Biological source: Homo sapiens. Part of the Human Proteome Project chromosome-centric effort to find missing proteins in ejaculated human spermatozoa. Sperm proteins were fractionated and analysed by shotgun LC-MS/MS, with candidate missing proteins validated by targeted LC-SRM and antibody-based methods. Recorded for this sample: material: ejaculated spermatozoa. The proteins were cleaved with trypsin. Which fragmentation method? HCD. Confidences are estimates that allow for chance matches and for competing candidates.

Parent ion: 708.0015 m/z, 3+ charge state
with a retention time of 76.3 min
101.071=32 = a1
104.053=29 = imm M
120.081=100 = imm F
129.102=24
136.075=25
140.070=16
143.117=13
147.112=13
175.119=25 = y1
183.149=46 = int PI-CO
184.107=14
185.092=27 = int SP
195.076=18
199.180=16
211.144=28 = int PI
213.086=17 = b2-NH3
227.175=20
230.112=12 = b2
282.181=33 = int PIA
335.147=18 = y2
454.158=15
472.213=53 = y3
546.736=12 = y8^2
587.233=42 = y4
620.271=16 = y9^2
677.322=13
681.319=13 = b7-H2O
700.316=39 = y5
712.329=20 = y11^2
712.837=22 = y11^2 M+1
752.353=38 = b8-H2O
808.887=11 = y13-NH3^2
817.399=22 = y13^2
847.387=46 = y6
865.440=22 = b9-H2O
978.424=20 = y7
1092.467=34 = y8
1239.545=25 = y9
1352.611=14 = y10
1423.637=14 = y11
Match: QTDGSPIALFNMFIDHC(cam)R
Confidence: 99%
Next best: none
Modifications: carbamidomethylation on C17
Molecular formula: C92H140N26O28S2
Matched intensity: 82%
Backbone bonds with an ion: 13 of 17
Protein: Dynein axonemal heavy chain 7 (DNAH7, Q8WXX0)
Residues: 2449-2466
Taxon: Homo sapiens
Residues the ladder does not order: Q1-T2, D3-S5, P6-I7